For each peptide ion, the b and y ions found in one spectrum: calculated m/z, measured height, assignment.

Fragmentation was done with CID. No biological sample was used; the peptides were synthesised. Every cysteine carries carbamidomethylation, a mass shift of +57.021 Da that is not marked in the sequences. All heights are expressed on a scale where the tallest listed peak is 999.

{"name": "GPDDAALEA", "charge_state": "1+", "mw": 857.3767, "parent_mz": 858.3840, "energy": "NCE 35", "mz_values": [270.108, 385.135, 456.173, 474.256, 527.210, 640.294, 769.336], "intensity_values": [20, 100, 50, 10, 120, 460, 999], "label": ["b(3)", "b(4)", "b(5)", "y(5)", "b(6)", "b(7)", "b(8)"]}

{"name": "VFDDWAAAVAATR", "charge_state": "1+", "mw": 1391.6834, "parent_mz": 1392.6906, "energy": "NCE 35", "mz_values": [588.346, 659.383, 730.421, 805.352, 876.389, 916.500, 975.457, 1031.527, 1046.494, 1146.554], "intensity_values": [20, 10, 20, 20, 40, 999, 20, 569, 10, 50], "label": ["y(6)", "y(7)", "y(8)", "b(7)", "b(8)", "y(9)", "b(9)", "y(10)", "b(10)", "y(11)"]}

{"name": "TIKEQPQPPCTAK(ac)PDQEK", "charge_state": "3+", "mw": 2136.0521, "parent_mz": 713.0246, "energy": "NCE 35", "mz_values": [343.234, 404.214, 413.227, 590.295, 600.335, 608.287, 616.294, 640.819, 656.814, 676.337, 697.388, 761.390, 769.369, 786.399, 825.446, 857.436, 867.430, 897.920, 922.499, 931.459, 958.484, 961.967, 1118.515, 1215.567, 1312.620], "intensity_values": [10, 10, 20, 10, 70, 20, 160, 20, 999, 60, 30, 150, 140, 40, 390, 30, 10, 50, 20, 10, 20, 130, 10, 30, 50], "label": ["b(3)", "y(3)", "b(7)++", "b(10)++", "b(5)", "y(10)++", "y(5)", "b(11)++", "y(11)++", "b(12)++", "b(6)", "b(13)++", "y(13)++", "y(6)", "b(7)", "y(7)", "b(15)++", "y(15)++", "b(8)", "b(16)++", "y(8)", "y(16)++", "y(9)", "y(10)", "y(11)"]}

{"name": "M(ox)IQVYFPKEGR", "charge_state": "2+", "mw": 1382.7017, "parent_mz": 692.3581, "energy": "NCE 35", "mz_values": [232.140, 261.127, 361.183, 389.185, 488.254, 489.278, 562.298, 586.331, 618.840, 651.317, 733.399, 798.385, 896.462, 995.531, 1123.589, 1152.576], "intensity_values": [156, 62, 62, 343, 219, 62, 375, 687, 31, 187, 656, 187, 999, 562, 343, 219], "label": ["y(2)", "b(2)", "y(3)", "b(3)", "b(4)", "y(4)", "y(9)++", "y(5)", "y(10)++", "b(5)", "y(6)", "b(6)", "y(7)", "y(8)", "y(9)", "b(9)"]}

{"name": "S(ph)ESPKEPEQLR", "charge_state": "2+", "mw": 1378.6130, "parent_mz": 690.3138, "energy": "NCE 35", "mz_values": [297.048, 416.262, 450.251, 498.777, 542.293, 606.815, 609.228, 642.357, 738.271, 771.400, 996.547], "intensity_values": [10, 20, 20, 160, 180, 130, 10, 999, 30, 70, 60], "label": ["b(2)", "y(3)", "y(7)++", "y(8)++", "y(9)++", "y(10)++", "b(5)", "y(5)", "b(6)", "y(6)", "y(8)"]}

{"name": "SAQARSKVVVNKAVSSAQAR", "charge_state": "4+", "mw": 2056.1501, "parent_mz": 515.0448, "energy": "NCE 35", "mz_values": [159.076, 175.119, 246.156, 276.828, 287.135, 301.156, 310.162, 358.172, 359.696, 365.204, 374.215, 377.547, 395.214, 414.738, 423.586, 443.593, 445.252, 447.265, 459.262, 464.272, 480.288, 486.291, 509.298, 532.284, 538.309, 561.988, 565.817, 567.336, 570.828, 591.015, 601.305, 615.352, 619.316, 628.353, 633.701, 634.875, 657.380, 664.886, 670.394, 718.384, 719.928, 729.400, 763.444, 772.449, 789.421, 828.469, 842.479, 917.516, 927.537, 1026.605], "intensity_values": [50, 20, 30, 60, 20, 20, 20, 20, 10, 80, 100, 20, 30, 440, 40, 180, 220, 260, 60, 110, 290, 40, 30, 270, 20, 30, 440, 40, 150, 430, 60, 649, 709, 50, 999, 549, 60, 549, 160, 380, 160, 240, 30, 10, 200, 40, 20, 10, 10, 20], "label": ["b(2)", "y(1)", "y(2)", "b(8)+++", "b(3)", "b(6)++", "y(6)++", "b(4)", "y(7)++", "b(7)++", "y(3)", "y(11)+++", "y(8)++", "b(8)++", "b(12)+++", "y(13)+++", "y(4)", "b(13)+++", "y(9)++", "b(9)++", "b(14)+++", "y(14)+++", "b(15)+++", "y(5)", "b(16)+++", "b(17)+++", "y(11)++", "y(16)+++", "b(11)++", "y(17)+++", "b(6)", "y(12)++", "y(6)", "b(19)+++", "y(18)+++", "b(12)++", "y(19)+++", "y(13)++", "b(13)++", "y(7)", "b(14)++", "b(7)", "b(15)++", "y(15)++", "y(8)", "b(8)", "b(17)++", "y(9)", "b(9)", "b(10)"]}

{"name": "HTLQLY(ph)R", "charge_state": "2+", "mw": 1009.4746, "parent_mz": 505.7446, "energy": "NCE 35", "mz_values": [175.119, 239.114, 352.198, 418.149, 437.215, 480.257, 531.233, 593.341, 659.291, 772.375, 836.370, 873.423], "intensity_values": [50, 460, 60, 100, 30, 90, 150, 60, 100, 999, 60, 509], "label": ["y(1)", "b(2)", "b(3)", "y(2)", "y(6)++", "b(4)", "y(3)", "b(5)", "y(4)", "y(5)", "b(6)", "y(6)"]}

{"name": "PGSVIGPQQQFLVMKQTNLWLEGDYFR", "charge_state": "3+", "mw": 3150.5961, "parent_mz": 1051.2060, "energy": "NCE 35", "mz_values": [341.182, 454.266, 485.251, 657.299, 736.399, 771.373, 786.342, 835.420, 899.426, 900.941, 950.475, 977.514, 992.516, 1007.017, 1034.056, 1080.551, 1085.505, 1139.584, 1144.580, 1183.638, 1198.589, 1208.609, 1248.159, 1252.668, 1272.639, 1276.670, 1312.632, 1321.165, 1334.184, 1349.676, 1351.737, 1406.218, 1413.680, 1415.715, 1482.777, 1499.268, 1527.779, 1541.738, 1610.872, 1669.833, 1800.874], "intensity_values": [30, 60, 50, 70, 10, 10, 80, 40, 110, 70, 20, 50, 20, 20, 80, 20, 110, 30, 30, 20, 40, 30, 30, 30, 10, 90, 90, 320, 70, 999, 50, 380, 50, 20, 30, 30, 20, 40, 10, 10, 20], "label": ["b(4)", "b(5)", "y(3)", "y(5)", "b(8)", "y(12)++", "y(6)", "y(13)++", "y(7)", "y(14)++", "y(15)++", "b(18)++", "b(10)", "y(16)++", "b(19)++", "y(17)++", "y(8)", "b(11)", "y(18)++", "b(21)++", "y(9)", "y(19)++", "b(22)++", "b(12)", "y(20)++", "b(23)++", "y(10)", "y(21)++", "b(24)++", "y(22)++", "b(13)", "y(23)++", "y(11)", "b(25)++", "b(14)", "y(25)++", "y(26)++", "y(12)", "b(15)", "y(13)", "y(14)"]}

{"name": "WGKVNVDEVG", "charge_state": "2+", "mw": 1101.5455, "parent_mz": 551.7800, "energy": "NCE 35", "mz_values": [175.108, 244.108, 304.150, 372.203, 400.208, 419.177, 430.230, 458.740, 464.730, 471.271, 514.264, 518.246, 585.314, 632.289, 684.383, 731.357, 799.410, 859.452, 916.473, 928.452], "intensity_values": [60, 10, 20, 100, 60, 60, 20, 20, 290, 70, 999, 20, 60, 20, 200, 30, 90, 30, 40, 519], "label": ["y(2)", "b(2)", "y(3)", "b(3)", "b(7)++", "y(4)", "y(8)++", "y(9)++", "b(8)++", "b(4)", "b(9)++", "y(5)", "b(5)", "y(6)", "b(6)", "y(7)", "b(7)", "y(8)", "y(9)", "b(8)"]}

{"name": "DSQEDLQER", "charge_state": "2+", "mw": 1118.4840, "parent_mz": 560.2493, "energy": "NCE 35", "mz_values": [175.119, 203.066, 304.162, 330.669, 331.125, 432.220, 459.220, 460.167, 502.736, 545.304, 575.194, 660.331, 688.278, 789.374, 816.337, 917.432, 945.380], "intensity_values": [70, 40, 450, 10, 80, 699, 799, 450, 120, 320, 140, 999, 320, 949, 210, 100, 120], "label": ["y(1)", "b(2)", "y(2)", "y(5)++", "b(3)", "y(3)", "y(7)++", "b(4)", "y(8)++", "y(4)", "b(5)", "y(5)", "b(6)", "y(6)", "b(7)", "y(7)", "b(8)"]}

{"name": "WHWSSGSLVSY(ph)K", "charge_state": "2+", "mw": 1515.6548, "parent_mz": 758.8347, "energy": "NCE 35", "mz_values": [324.146, 371.159, 388.683, 390.142, 414.675, 417.194, 460.710, 471.217, 477.174, 504.226, 510.225, 520.751, 564.267, 576.243, 597.257, 665.795, 684.289, 685.782, 689.327, 741.310, 776.359, 828.342, 833.380, 920.412, 941.426, 1007.445, 1040.495, 1127.527, 1193.524, 1330.583, 1370.557], "intensity_values": [460, 30, 20, 70, 20, 140, 20, 50, 200, 40, 270, 20, 30, 90, 60, 420, 410, 579, 50, 889, 30, 30, 190, 190, 90, 420, 180, 60, 999, 20, 60], "label": ["b(2)", "b(6)++", "y(6)++", "y(2)", "b(7)++", "y(7)++", "y(8)++", "b(8)++", "y(3)", "y(9)++", "b(3)", "b(9)++", "b(10)++", "y(4)", "b(4)", "y(11)++", "b(5)", "b(11)++", "y(5)", "b(6)", "y(6)", "b(7)", "y(7)", "y(8)", "b(8)", "y(9)", "b(9)", "b(10)", "y(10)", "y(11)", "b(11)"]}

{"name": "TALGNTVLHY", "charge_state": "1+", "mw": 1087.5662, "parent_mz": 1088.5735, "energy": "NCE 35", "mz_values": [319.140, 432.224, 457.241, 531.293, 558.288, 632.340, 657.357, 746.383, 770.441, 803.405, 907.500, 916.489, 987.526], "intensity_values": [50, 120, 20, 60, 20, 70, 40, 30, 90, 160, 999, 190, 10], "label": ["y(2)", "y(3)", "b(5)", "y(4)", "b(6)", "y(5)", "b(7)", "y(6)", "b(8)", "y(7)", "b(9)", "y(8)", "y(9)"]}

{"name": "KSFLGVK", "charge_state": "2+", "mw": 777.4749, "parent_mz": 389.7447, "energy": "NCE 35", "mz_values": [147.113, 216.134, 303.203, 325.697, 363.203, 416.287, 476.287, 533.308, 563.355, 632.377, 650.387], "intensity_values": [80, 10, 60, 20, 10, 40, 20, 10, 170, 170, 999], "label": ["y(1)", "b(2)", "y(3)", "y(6)++", "b(3)", "y(4)", "b(4)", "b(5)", "y(5)", "b(6)", "y(6)"]}

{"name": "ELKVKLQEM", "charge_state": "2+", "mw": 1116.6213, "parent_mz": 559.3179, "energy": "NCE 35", "mz_values": [243.134, 279.101, 356.242, 371.229, 407.159, 420.271, 438.255, 470.297, 484.792, 494.797, 520.244, 598.392, 648.339, 711.476, 747.407, 839.535, 875.502, 968.578], "intensity_values": [70, 100, 20, 60, 90, 50, 450, 150, 589, 999, 110, 50, 390, 110, 410, 120, 140, 120], "label": ["b(2)", "y(2)", "b(6)++", "b(3)", "y(3)", "b(7)++", "y(7)++", "b(4)", "b(8)++", "y(8)++", "y(4)", "b(5)", "y(5)", "b(6)", "y(6)", "b(7)", "y(7)", "b(8)"]}